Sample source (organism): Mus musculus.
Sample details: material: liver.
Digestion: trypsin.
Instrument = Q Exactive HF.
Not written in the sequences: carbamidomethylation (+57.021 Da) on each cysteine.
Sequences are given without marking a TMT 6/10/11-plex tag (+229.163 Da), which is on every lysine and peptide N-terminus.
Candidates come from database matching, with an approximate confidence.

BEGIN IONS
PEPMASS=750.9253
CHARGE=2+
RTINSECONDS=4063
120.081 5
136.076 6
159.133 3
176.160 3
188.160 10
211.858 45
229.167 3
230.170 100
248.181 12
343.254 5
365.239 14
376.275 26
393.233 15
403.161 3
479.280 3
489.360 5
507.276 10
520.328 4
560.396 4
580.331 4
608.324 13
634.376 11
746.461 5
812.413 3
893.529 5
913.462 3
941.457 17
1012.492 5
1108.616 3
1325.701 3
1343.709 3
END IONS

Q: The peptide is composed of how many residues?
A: The peptide is 9 residues long.

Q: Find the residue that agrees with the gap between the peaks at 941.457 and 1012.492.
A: The gap equals 71.035 and corresponds to alanine (A), which has a residue mass of 71.037.

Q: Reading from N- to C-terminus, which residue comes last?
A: Lysine, symbol K.

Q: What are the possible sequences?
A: {"YNTFGEALK": "99%"}

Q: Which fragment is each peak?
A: 120.081 (Imm-F) | 136.076 (Imm-Y) | 230.170 (cleaved tag) | 365.239 (a1) | 376.275 (y1) | 393.233 (b1) | 479.280 (a2) | 489.360 (y2) | 507.276 (b2) | 560.396 (y3) | 580.331 (a3) | 608.324 (b3) | 746.461 (y5) | 812.413 (b5) | 893.529 (y6) | 913.462 (a6) | 941.457 (b6) | 1012.492 (b7) | 1108.616 (y8)

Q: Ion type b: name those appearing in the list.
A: b1, b2, b3, b5, b6 and b7.